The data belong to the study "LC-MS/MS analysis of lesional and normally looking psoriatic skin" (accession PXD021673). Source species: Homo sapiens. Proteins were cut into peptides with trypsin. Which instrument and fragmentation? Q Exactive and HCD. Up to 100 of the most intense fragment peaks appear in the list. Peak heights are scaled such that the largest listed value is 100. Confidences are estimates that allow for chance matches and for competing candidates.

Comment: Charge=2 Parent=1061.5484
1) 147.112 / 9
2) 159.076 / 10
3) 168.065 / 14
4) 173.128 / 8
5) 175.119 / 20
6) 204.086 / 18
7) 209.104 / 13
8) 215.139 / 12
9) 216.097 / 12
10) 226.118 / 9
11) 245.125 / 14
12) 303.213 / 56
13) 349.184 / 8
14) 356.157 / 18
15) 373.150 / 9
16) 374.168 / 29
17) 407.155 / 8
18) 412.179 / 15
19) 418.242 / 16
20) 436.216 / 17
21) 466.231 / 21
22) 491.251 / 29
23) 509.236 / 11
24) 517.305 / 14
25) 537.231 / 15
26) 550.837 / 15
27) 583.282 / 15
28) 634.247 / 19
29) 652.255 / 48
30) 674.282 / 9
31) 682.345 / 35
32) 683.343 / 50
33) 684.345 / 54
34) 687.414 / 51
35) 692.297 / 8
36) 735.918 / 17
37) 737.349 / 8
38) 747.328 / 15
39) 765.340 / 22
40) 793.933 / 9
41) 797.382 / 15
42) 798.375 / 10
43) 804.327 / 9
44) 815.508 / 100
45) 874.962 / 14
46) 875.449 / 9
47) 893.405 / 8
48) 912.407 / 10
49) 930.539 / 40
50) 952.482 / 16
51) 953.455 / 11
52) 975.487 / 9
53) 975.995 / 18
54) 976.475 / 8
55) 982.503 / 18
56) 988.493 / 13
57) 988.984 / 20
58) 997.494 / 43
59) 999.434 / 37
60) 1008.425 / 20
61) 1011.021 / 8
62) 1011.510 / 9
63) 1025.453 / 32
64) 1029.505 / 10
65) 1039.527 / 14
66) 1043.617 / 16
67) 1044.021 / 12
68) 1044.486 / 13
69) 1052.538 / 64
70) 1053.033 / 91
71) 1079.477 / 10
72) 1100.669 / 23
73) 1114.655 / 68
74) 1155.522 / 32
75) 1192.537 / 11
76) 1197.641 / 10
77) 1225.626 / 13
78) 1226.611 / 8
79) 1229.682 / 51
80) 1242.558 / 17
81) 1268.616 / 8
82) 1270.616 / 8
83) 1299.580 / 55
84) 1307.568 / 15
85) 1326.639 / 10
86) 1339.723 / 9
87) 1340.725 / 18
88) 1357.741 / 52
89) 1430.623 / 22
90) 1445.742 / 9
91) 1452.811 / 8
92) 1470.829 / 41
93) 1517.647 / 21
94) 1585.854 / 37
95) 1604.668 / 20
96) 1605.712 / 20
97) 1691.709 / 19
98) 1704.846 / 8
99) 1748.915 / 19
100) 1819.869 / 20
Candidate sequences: {"TGSQYDIQDAIDKGLVDRK": "90%"}
PTMs: none
Calculated mass: 2121.0702 Da
Error: +5.7 ppm
Share of listed intensity explained: 53%
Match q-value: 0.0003
Taxon: Homo sapiens
Residues the ladder does not order: S3-Q4, G14-L15
Peaks accounted for: y1+ = 147.112, b2+ = 159.076, internal-SQ = 216.097, y2+ = 303.213, b4-H2O+ = 356.157, b4+ = 374.168, internal-QYD = 407.155, y3+ = 418.242, a5+ = 509.236, y4+ = 517.305, b5+ = 537.231, b6-H2O+ = 634.247, b6+ = 652.255, y6+ = 687.414, y13++ = 735.918, a7+ = 737.349, b7-H2O+ = 747.328, b7+ = 765.340, y7+ = 815.508, y15++ = 874.962, b8+ = 893.405, y8+ = 930.539, y17++ = 982.503, b18++ = 988.493, b9+ = 1008.425, y18++ = 1011.021, y9+ = 1043.617, precursor-H2O++ = 1052.538, precursor-NH3++ = 1053.033, b10+ = 1079.477, y10+ = 1114.655, b11+ = 1192.537, y11+ = 1229.682, b12+ = 1307.568, y12-H2O+ = 1339.723, y12-NH3+ = 1340.725, y12+ = 1357.741, y13-H2O+ = 1452.811, y13+ = 1470.829, y14+ = 1585.854, b16+ = 1704.846, y15+ = 1748.915, b17+ = 1819.869